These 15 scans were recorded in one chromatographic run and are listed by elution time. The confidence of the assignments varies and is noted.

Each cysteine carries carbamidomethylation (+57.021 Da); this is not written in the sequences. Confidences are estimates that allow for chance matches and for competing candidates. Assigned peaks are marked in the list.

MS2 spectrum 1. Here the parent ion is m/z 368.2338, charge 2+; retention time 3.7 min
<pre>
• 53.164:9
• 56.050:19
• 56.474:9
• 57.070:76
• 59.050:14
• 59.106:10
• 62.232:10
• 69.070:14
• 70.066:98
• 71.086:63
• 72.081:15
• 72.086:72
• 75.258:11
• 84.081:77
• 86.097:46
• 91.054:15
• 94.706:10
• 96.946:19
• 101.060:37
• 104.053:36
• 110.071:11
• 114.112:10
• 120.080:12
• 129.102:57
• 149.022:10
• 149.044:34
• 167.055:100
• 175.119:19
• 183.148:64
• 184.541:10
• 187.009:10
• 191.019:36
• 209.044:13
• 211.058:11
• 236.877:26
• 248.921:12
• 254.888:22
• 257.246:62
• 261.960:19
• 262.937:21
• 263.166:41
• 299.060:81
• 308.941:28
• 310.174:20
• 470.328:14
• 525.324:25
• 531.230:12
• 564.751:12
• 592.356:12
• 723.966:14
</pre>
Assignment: unassigned
Precursor neutral mass: 734.453 Da

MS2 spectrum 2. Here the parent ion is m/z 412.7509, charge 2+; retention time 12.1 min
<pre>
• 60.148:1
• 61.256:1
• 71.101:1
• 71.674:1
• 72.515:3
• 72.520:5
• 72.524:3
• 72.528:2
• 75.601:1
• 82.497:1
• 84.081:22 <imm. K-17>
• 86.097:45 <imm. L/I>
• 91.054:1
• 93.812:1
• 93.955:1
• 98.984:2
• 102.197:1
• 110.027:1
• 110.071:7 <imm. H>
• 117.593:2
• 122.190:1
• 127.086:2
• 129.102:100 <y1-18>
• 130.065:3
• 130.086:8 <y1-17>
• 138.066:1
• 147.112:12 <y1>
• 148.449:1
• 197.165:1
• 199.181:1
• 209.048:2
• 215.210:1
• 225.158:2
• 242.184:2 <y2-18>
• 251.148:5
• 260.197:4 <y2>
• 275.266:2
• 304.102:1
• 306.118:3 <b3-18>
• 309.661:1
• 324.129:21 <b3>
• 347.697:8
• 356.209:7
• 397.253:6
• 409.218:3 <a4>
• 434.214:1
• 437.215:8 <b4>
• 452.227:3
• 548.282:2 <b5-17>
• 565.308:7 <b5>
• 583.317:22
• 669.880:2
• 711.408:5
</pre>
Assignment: GEHIKIK (prob. 0.60)
Precursor neutral mass: 823.487 Da

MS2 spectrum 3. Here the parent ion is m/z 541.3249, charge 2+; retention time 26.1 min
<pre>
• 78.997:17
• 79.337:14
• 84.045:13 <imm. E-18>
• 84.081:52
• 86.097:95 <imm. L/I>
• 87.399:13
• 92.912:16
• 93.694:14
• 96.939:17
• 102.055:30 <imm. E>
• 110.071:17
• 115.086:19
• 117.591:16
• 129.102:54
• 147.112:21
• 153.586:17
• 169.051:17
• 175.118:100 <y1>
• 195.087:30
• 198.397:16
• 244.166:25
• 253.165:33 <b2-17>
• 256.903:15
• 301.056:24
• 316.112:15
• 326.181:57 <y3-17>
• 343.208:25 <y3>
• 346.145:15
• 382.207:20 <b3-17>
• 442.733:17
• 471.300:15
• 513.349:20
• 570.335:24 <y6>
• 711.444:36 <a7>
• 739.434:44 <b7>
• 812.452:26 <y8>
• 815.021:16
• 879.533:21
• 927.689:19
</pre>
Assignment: LRELAGVPAR (prob. 0.90)
Modified residues: none | Elemental formula: C47H84N16O13 | Monoisotopic mass: 1080.6404 Da | Precursor neutral mass: 1080.635 Da

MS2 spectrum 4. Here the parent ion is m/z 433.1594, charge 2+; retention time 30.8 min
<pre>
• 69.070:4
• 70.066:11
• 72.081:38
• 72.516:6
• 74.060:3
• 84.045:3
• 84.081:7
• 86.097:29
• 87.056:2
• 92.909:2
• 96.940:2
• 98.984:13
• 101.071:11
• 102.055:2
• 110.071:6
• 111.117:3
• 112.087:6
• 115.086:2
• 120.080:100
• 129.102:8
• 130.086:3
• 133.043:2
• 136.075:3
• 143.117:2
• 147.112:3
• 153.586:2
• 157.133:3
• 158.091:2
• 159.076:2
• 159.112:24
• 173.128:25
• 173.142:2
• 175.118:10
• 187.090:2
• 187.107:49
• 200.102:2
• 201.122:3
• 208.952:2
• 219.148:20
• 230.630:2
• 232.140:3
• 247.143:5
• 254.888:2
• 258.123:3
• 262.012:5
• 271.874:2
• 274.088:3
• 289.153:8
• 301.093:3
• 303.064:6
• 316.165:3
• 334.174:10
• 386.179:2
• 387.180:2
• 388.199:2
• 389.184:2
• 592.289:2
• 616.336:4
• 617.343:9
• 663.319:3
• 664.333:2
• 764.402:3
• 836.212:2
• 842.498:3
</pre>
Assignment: not identified
Precursor neutral mass: 864.304 Da

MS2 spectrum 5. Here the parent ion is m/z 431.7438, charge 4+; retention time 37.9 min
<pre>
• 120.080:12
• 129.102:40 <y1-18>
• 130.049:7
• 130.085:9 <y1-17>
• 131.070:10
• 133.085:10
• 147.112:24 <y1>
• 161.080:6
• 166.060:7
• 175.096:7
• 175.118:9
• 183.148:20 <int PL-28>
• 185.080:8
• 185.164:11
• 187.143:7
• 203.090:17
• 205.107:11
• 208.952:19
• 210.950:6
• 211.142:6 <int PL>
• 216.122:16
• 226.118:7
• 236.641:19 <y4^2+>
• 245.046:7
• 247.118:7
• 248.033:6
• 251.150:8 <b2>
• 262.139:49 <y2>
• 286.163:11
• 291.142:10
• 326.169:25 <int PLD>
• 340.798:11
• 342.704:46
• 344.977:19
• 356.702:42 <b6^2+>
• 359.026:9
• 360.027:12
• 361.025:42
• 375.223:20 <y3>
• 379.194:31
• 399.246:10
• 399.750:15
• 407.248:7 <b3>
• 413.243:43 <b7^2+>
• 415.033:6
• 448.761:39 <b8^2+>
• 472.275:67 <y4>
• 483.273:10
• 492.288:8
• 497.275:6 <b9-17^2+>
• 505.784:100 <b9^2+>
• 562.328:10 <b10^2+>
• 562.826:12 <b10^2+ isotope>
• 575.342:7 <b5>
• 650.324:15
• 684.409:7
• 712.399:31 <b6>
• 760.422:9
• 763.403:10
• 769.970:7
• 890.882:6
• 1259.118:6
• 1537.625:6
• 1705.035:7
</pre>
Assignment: IHRPAHLANLEPLDK (prob. 0.99)
Modified residues: none | Elemental formula: C77H126N24O21 | Monoisotopic mass: 1722.9529 Da | Precursor neutral mass: 1722.946 Da

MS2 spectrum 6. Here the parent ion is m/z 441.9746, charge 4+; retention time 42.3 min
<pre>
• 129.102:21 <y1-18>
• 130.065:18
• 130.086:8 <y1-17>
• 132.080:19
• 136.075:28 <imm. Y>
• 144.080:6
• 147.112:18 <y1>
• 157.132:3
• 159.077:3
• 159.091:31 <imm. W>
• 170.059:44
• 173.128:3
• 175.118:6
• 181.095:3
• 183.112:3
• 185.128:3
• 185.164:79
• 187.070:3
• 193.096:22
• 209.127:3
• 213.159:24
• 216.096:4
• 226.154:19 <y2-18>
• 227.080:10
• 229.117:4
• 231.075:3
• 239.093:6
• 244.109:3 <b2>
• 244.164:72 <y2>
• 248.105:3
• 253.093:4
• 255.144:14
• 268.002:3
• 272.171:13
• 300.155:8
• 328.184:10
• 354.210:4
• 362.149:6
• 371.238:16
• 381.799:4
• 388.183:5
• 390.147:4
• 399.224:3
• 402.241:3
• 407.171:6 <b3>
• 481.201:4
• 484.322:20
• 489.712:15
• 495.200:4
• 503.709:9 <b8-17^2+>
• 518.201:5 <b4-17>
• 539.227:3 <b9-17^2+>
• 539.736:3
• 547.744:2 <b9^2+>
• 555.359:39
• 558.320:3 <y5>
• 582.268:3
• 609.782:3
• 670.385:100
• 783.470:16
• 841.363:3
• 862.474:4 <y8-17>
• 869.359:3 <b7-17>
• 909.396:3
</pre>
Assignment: WGYQVDHHAINTVPK (prob. 0.90)
Modified residues: none | Elemental formula: C81H117N23O22 | Monoisotopic mass: 1763.8744 Da | Precursor neutral mass: 1763.869 Da
Likely also present: VLDAIVPR (2+, m/z 441.77): y1 at 175.12 | b2 at 213.16 | y2 at 272.17 | b3 at 328.18 | y3 at 371.24 | b4 at 399.22 | y4 at 484.32 | y5 at 555.36 | y6 at 670.39 | y7 at 783.47

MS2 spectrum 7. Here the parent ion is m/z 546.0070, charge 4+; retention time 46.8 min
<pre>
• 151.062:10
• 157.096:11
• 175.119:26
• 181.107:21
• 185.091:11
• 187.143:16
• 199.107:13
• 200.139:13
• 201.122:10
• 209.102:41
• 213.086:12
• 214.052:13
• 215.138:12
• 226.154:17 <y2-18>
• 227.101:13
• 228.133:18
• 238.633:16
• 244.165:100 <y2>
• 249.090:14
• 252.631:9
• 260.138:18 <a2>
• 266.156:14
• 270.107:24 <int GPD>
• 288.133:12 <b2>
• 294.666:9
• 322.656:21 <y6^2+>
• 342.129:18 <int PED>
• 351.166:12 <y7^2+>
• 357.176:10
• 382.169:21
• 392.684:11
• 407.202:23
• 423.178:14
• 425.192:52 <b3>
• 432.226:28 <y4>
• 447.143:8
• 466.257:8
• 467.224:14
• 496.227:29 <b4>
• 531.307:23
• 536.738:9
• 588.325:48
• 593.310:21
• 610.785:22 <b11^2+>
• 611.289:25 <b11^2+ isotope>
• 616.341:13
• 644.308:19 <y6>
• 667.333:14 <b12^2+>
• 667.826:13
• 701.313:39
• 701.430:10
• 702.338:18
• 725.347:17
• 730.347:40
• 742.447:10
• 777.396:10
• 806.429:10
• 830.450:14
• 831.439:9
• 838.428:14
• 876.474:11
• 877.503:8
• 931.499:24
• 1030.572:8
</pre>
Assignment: TWHAPGTKPEDLM(ox)GPDGMPK (prob. 0.90)
Modified residues: oxidation on M13 | Elemental formula: C95H145N25O30S2 | Monoisotopic mass: 2180.0031 Da | Precursor neutral mass: 2179.999 Da
Likely also present: TM(ox)NLEVTELGPMKR (3+, m/z 545.61): y1 at 175.12 | b2 at 249.09 | y4 at 531.31 | y5 at 588.33 | y7 at 830.45 | y8 at 931.50 | y9 at 1030.57

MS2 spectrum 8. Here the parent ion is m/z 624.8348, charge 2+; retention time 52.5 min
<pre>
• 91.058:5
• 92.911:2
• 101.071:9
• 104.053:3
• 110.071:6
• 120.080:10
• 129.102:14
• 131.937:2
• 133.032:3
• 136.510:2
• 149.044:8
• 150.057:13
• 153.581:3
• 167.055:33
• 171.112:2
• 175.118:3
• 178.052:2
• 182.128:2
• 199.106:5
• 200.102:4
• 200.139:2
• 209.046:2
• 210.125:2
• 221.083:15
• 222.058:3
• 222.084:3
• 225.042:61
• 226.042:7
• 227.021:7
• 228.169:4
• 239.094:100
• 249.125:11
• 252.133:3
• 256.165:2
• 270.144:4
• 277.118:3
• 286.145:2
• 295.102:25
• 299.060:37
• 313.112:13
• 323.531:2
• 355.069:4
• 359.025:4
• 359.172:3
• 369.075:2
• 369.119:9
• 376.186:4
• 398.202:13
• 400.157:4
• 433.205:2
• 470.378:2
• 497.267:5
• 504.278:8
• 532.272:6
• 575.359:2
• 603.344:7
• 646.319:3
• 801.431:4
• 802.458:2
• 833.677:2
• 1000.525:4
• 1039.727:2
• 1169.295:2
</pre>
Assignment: unknown
Precursor neutral mass: 1247.655 Da

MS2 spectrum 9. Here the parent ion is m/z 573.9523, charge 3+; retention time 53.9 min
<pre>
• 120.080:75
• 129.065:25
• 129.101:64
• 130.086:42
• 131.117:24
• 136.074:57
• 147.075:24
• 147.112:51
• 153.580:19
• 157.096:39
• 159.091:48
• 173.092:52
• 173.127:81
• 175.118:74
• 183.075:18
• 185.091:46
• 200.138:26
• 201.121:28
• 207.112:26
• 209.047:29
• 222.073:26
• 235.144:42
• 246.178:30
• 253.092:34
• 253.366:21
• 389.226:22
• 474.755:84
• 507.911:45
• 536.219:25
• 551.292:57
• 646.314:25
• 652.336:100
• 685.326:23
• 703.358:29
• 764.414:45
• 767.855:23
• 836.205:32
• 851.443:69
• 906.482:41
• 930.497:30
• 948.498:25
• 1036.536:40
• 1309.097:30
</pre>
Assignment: no confident match
Precursor neutral mass: 1718.835 Da

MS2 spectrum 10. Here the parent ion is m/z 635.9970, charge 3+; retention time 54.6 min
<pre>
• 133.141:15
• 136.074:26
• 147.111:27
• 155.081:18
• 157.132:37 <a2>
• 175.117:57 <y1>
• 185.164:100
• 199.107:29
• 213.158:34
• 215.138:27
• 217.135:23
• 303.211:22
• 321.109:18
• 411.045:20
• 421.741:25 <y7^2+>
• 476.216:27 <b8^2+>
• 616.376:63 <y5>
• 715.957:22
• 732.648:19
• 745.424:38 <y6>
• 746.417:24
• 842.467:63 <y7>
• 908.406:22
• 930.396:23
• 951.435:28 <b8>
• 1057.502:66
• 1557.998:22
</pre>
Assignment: LAETHHFDLPETLVQR (prob. 0.90)
Modified residues: none | Elemental formula: C85H132N24O26 | Monoisotopic mass: 1904.9745 Da | Precursor neutral mass: 1904.969 Da

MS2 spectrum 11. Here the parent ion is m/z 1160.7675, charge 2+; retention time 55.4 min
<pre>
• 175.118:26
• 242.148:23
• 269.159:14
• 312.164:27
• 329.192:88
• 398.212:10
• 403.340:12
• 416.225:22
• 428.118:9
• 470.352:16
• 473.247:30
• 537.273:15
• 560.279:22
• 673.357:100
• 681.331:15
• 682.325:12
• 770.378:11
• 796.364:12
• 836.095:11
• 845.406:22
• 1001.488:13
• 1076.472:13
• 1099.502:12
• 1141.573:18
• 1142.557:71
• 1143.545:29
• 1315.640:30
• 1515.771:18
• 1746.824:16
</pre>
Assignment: no reliable match
Precursor neutral mass: 2319.520 Da

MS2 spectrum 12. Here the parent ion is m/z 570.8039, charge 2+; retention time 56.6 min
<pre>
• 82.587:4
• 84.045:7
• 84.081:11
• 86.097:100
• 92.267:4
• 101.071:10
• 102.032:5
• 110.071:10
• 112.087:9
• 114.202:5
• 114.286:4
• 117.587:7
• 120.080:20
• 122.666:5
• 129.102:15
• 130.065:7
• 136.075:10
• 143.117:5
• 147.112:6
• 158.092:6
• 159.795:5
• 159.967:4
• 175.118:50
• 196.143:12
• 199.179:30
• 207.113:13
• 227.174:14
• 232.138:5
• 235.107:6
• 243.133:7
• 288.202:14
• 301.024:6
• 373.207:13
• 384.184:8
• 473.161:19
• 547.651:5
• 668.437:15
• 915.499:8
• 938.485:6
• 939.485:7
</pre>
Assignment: not identified
Precursor neutral mass: 1139.593 Da

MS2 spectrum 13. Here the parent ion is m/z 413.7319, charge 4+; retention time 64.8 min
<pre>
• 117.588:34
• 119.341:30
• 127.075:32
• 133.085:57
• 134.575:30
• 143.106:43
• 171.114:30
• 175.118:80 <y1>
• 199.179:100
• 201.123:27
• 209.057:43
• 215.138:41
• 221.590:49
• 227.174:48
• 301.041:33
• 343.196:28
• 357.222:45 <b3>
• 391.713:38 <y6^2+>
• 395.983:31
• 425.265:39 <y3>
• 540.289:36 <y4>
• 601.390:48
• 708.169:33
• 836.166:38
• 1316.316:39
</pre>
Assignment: RLSIDTALLEDIHR (prob. 0.90)
Modified residues: none | Elemental formula: C71H122N22O23 | Monoisotopic mass: 1650.9053 Da | Precursor neutral mass: 1650.898 Da

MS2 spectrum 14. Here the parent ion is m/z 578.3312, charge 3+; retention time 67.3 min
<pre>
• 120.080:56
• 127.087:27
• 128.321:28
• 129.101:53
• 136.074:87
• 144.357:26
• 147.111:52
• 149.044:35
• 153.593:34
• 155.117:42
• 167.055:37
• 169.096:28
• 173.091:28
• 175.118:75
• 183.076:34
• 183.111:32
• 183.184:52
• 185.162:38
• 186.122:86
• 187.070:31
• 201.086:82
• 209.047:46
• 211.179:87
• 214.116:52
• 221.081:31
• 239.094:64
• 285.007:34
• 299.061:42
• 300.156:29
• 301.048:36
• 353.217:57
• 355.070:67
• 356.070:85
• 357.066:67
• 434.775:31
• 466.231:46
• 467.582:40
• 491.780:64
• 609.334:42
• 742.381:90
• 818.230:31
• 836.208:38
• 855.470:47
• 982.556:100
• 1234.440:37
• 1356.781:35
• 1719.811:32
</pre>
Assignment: not identified
Precursor neutral mass: 1731.972 Da

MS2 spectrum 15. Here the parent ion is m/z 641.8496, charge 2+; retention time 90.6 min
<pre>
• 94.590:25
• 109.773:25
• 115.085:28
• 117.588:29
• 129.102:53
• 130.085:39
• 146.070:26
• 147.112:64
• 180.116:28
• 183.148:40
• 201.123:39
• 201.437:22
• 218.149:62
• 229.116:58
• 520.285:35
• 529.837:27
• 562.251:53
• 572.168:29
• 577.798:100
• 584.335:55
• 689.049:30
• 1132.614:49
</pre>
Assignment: unknown
Precursor neutral mass: 1281.685 Da

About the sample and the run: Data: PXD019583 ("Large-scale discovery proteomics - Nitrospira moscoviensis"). The sample is from Nitrospira moscoviensis. Sample conditions: run type: fraction series; strain: M-1; genome: NZ_CP011801.1; material: cells; medium: NOB mineral salts medium with nitrite; setting: membrane bioreactor, steady state; extract: soluble protein fraction, high pH reversed-phase fractionated; fraction: high pH fraction 5. The protein sample was treated with trypsin for digestion. MS instrument: Q Exactive.